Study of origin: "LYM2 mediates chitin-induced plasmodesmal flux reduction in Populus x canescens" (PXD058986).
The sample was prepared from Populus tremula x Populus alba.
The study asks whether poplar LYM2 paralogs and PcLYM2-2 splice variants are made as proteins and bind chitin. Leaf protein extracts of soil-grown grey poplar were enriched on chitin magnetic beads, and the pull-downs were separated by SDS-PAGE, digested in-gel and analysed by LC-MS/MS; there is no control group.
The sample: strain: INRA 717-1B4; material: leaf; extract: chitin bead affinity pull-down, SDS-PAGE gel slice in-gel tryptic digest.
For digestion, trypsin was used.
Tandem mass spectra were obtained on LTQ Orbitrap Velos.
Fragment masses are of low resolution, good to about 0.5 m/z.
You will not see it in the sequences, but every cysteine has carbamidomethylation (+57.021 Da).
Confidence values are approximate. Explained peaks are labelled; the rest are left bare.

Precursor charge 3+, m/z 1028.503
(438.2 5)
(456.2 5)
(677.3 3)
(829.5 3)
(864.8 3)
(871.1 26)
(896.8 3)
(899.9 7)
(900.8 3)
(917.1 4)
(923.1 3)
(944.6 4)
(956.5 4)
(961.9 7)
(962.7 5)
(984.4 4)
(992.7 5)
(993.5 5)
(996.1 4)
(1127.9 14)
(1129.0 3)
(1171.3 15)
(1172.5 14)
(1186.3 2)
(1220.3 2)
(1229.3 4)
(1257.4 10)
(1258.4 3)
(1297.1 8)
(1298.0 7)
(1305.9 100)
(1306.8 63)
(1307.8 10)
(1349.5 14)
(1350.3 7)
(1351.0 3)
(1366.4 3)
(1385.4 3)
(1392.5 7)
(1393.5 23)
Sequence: no peptide assigned
Neutral mass: 3082.487 Da